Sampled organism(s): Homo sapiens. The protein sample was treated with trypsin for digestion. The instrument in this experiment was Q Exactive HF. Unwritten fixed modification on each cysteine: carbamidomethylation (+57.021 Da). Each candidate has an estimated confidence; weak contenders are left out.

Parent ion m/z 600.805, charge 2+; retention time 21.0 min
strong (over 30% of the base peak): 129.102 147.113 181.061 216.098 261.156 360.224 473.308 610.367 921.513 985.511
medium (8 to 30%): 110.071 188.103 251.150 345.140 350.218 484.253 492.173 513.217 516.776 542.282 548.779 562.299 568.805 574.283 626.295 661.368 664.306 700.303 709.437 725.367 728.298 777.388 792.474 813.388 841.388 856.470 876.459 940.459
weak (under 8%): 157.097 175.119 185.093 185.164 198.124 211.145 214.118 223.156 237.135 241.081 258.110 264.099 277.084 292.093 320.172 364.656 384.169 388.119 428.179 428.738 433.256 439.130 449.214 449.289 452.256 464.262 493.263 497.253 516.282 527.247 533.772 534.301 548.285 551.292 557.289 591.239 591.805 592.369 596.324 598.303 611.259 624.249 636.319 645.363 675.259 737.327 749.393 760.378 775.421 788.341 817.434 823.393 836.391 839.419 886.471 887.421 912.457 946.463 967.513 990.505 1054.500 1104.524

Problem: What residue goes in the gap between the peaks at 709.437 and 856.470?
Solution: The interval measures 147.033 and matches methionine (M) with oxidation, residue mass 147.035.

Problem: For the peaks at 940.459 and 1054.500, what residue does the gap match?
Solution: The gap comes to 114.041. The residue that fits is asparagine (N), residue mass 114.043.

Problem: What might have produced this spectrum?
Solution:
- SQEM[+15.9949]VHLVNK: confident

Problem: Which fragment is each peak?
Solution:
147.113: y1
261.156: y2
360.224: y3
473.308: y4
610.367: y5
709.437: y6
856.470: y7
428.738: y7^2
985.511: y8
493.263: y8^2
557.289: y9^2
216.098: b2
345.140: b3
492.173: b4
591.239: b5
728.298: b6
364.656: b6^2
841.388: b7
940.459: b8
1054.500: b9
129.102: y1-H2O
792.474: y7-CH4SO
921.513: y8-CH4SO
967.513: y8-H2O
484.253: y8-H2O^2
548.285: y9-H2O^2
548.779: y9-NH3^2
428.179: b4-CH4SO
527.247: b5-CH4SO
664.306: b6-CH4SO
777.388: b7-CH4SO
876.459: b8-CH4SO
990.505: b9-CH4SO
188.103: a2
700.303: a6
813.388: a7
912.457: a8
568.805: parent-CH4SO^2
591.805: parent-H2O^2
214.118: VN internal
223.156: HL-CO internal
237.135: VH internal
251.150: HL internal
258.110: QE internal
277.084: EM[+15.9949] internal
350.218: VHL internal
384.169: M[+15.9949]VH internal
449.289: VHLV internal
464.262: HLVN internal
497.253: M[+15.9949]VHL internal
110.071: Imm-H

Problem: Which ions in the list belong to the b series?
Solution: b2, b3, b4, b5, b6, b7, b8 and b9.